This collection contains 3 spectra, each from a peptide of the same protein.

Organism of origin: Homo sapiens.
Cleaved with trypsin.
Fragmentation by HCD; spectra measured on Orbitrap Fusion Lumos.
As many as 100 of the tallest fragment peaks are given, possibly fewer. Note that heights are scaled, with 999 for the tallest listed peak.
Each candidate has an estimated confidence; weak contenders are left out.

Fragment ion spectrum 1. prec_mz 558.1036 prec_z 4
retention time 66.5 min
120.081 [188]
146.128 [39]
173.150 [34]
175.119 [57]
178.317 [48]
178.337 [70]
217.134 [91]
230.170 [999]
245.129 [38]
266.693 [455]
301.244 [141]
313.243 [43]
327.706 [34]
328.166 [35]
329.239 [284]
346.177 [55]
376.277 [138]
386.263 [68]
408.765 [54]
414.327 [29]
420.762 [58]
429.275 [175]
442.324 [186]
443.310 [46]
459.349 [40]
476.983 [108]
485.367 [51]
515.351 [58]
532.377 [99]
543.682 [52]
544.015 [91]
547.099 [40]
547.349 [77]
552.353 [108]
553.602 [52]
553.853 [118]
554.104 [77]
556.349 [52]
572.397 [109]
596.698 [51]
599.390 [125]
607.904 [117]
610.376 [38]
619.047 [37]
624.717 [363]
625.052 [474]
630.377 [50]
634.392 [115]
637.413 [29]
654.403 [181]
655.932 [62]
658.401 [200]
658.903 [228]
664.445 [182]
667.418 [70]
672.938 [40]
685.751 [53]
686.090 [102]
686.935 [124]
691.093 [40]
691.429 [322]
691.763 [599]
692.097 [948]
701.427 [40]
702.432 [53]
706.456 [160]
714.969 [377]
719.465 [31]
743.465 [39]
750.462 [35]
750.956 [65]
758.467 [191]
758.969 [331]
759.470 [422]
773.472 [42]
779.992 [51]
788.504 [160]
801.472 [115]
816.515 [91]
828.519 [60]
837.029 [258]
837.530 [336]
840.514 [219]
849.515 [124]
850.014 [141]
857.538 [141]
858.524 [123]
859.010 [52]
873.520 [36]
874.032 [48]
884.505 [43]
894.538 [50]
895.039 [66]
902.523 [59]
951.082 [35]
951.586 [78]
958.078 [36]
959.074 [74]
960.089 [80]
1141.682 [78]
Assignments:
- 376.277: y_1 +K[+229.1629]
- 532.377: y_2 +R
- 266.693: y_2 2+
- 857.538: y_5 +PLD
- 429.275: y_5 2+
- 607.904: y_6 2+ +K[+229.1629]
- 664.445: y_7 2+ +I
- 714.969: y_8 2+ +T
- 476.983: y_8 3+
- 788.504: y_9 2+ +F
- 837.029: y_10 2+ +P
- 894.538: y_11 2+ +D
- 596.698: y_11 3+
- 951.082: y_12 2+ +L
- 634.392: y_12 3+
- 329.239: b_1 +[+229.1629]-V
- 442.324: b_2 +L
- 654.403: b_4 +DP
- 801.472: b_5 +F
- 902.523: b_6 +T
- 686.935: b_8 2+ +IK[+229.1629]
- 849.515: b_11 2+ +PLD
- 515.351: y_2-NH3
- 630.377: y_3-NH3
- 743.465: y_4-NH3
- 840.514: y_5-NH3
- 420.762: y_5-NH3 2+
- 599.390: y_6-NH3 2+
- 655.932: y_7-NH3 2+
- 706.456: y_8-NH3 2+
- 779.992: y_9-NH3 2+
- 828.519: y_10-NH3 2+
- 884.505: b_6-H2O
- 301.244: a_1
- 414.327: a_2
- 773.472: a_5
- 553.602: prec-H2O 4+
- 553.853: prec-NH3 4+
- 328.166: PFT-H2O internal
- 346.177: PFT internal
- 572.397: TIK[+229.1629] internal
- 719.465: FTIK[+229.1629] internal
- 816.515: PFTIK[+229.1629] internal
- 120.081: Imm-F
- 230.170: cleaved tag
- 554.104: prec-NH3 4+ iso1
- 837.530: y_10 2+ iso1
- 850.014: b_11 2+ iso1
- 895.039: y_11 2+ iso1
- 951.586: y_12 2+ iso1
Best match: [+229.1629]-VLDPFTIK[+229.1629]PLDRK[+229.1629] (firm, 99%)

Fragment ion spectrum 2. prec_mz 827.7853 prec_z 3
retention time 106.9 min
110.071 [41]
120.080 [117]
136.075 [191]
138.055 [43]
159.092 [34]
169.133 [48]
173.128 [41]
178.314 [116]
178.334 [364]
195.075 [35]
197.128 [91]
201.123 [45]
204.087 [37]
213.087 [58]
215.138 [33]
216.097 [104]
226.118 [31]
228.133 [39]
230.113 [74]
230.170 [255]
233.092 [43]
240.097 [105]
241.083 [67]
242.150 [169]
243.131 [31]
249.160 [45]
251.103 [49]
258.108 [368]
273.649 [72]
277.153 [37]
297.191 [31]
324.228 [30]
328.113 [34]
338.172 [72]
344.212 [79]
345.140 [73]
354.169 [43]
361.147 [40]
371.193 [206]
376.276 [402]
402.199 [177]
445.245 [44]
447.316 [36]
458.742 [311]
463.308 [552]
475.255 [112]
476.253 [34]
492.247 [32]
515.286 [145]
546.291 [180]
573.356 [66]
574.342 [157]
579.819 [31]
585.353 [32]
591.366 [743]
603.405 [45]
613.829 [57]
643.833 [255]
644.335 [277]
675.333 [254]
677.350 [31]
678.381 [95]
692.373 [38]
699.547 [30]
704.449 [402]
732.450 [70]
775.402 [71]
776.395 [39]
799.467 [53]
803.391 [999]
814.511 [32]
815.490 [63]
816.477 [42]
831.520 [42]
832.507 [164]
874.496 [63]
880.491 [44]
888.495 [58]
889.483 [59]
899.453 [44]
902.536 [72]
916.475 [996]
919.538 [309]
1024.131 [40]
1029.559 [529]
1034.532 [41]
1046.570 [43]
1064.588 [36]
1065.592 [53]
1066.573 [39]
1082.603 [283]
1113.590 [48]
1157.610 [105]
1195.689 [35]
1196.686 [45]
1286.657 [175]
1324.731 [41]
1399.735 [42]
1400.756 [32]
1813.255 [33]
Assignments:
- 376.276: y_1 +K[+229.1629]
- 463.308: y_2 +S
- 591.366: y_3 +Q
- 704.449: y_4 +I
- 832.507: y_5 +Q
- 919.538: y_6 +S
- 1082.603: y_7 +Y
- 1195.689: y_8 +I
- 1324.731: y_9 +E
- 344.212: b_1 +[+229.1629]-N
- 475.255: b_2 +M
- 546.291: b_3 +A
- 675.333: b_4 +E
- 803.391: b_5 +Q
- 916.475: b_6 +I
- 1029.559: b_7 +I
- 1157.610: b_8 +Q
- 1286.657: b_9 +E
- 1399.735: b_10 +I
- 573.356: y_3-H2O
- 574.342: y_3-NH3
- 1064.588: y_7-H2O
- 899.453: b_6-NH3
- 775.402: a_5
- 215.138: EI-CO internal
- 216.097: SQ internal
- 230.113: EQ-CO internal
- 233.092: YS-H2O internal
- 240.097: EQ-H2O internal
- 242.150: QI internal
- 243.131: EI internal
- 249.160: IY-CO internal
- 251.103: YS internal
- 258.108: EQ internal
- 277.153: IY internal
- 371.193: EQI internal
- 492.247: IYSQ internal
- 136.075: Imm-Y
- 230.170: cleaved tag
- 1196.686: y_8 iso1
Best match: [+229.1629]-NMAEQIIQEIYSQIQSK[+229.1629] (firm, 99%)

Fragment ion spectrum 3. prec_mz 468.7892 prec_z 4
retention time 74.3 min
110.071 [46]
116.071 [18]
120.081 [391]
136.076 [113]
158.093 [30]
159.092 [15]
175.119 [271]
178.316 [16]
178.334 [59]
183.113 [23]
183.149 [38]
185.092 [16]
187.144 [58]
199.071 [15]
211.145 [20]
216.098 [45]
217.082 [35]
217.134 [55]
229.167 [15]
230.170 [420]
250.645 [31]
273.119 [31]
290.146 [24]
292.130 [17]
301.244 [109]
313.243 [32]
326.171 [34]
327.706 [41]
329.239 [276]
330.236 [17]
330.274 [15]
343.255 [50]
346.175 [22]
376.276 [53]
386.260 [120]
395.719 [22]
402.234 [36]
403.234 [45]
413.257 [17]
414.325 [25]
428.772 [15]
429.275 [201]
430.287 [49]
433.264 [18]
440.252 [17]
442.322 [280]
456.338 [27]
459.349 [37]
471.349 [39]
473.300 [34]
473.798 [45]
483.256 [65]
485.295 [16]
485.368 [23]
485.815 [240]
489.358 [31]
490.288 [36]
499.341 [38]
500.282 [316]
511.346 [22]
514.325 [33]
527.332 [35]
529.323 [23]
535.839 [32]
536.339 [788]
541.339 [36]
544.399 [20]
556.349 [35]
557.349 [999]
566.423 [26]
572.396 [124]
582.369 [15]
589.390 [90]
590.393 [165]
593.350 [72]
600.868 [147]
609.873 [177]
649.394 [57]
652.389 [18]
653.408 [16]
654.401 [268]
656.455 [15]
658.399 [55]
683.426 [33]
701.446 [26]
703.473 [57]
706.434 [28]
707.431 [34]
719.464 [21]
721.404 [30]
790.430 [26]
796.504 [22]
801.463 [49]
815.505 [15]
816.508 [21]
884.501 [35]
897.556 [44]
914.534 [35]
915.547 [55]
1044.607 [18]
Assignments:
- 175.119: y_1 +R
- 290.146: y_2 +D
- 403.234: y_3 +L
- 500.282: y_4 +P
- 250.645: y_4 2+
- 429.275: y_5 2+ +K[+229.1629]
- 485.815: y_6 2+ +I
- 536.339: y_7 2+ +T
- 609.873: y_8 2+ +F
- 658.399: y_9 2+ +P
- 329.239: b_1 +[+229.1629]-V
- 442.322: b_2 +L
- 557.349: b_3 +D
- 654.401: b_4 +P
- 801.463: b_5 +F
- 158.093: y_1-NH3
- 273.119: y_2-NH3
- 483.256: y_4-NH3
- 527.332: y_7-H2O 2+
- 600.868: y_8-H2O 2+
- 649.394: y_9-H2O 2+
- 884.501: b_6-H2O
- 301.244: a_1
- 414.325: a_2
- 183.149: PL-CO internal
- 211.145: PL internal
- 326.171: LDP internal
- 346.175: PFT internal
- 471.349: IK[+229.1629] internal
- 572.396: TIK[+229.1629] internal
- 683.426: K[+229.1629]PLD internal
- 719.464: FTIK[+229.1629] internal
- 120.081: Imm-F
- 230.170: cleaved tag
Best match: [+229.1629]-VLDPFTIK[+229.1629]PLDR (firm, 99%)

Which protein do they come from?
Transketolase (TKT, P29401).

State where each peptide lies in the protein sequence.
NMAEQIIQEIYSQIQSK (265-281), VLDPFTIKPLDR (531-542), VLDPFTIKPLDRK (531-543).

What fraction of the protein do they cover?
Coverage: 30 of 623 residues, 5%.